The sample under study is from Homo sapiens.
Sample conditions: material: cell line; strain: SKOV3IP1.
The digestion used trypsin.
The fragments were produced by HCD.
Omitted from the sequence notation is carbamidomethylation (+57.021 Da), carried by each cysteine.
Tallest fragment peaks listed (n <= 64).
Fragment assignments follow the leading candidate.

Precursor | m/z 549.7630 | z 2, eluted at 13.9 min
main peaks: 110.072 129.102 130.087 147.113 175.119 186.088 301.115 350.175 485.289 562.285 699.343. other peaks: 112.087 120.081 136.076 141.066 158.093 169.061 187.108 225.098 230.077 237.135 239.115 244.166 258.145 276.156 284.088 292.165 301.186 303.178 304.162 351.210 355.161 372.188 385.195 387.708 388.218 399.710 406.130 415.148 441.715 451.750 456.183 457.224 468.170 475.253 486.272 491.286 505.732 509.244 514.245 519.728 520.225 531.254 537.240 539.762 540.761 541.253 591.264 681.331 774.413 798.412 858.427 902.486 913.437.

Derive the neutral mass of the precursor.
1097.511 Da, found by subtracting 1.00728 from the m/z and multiplying the difference by 2.

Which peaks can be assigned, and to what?
147.113 y1, 244.166 y2, 301.186 y3, 388.218 y4, 475.253 y5, 562.285 y6, 699.343 y7, 350.175 y7(2+), 798.412 y8, 399.710 y8(2+), 913.437 y9, 457.224 y9(2+), 514.245 y10(2+), 186.088 b2, 301.115 b3, 537.240 b5, 129.102 y1-H2O, 130.087 y1-NH3, 681.331 y7-H2O, 505.732 y10-NH3(2+), 169.061 b2-NH3, 284.088 b3-NH3, 158.093 a2, 509.244 a5, 540.761 p-H2O(2+), 541.253 p-NH3(2+), 225.098 internal-HS, 230.077 internal-ND, 237.135 internal-VH, 110.072 imm(H)

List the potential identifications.
ANDVHSSSGPK
Probability correct: 99%

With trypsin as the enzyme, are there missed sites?
There are none.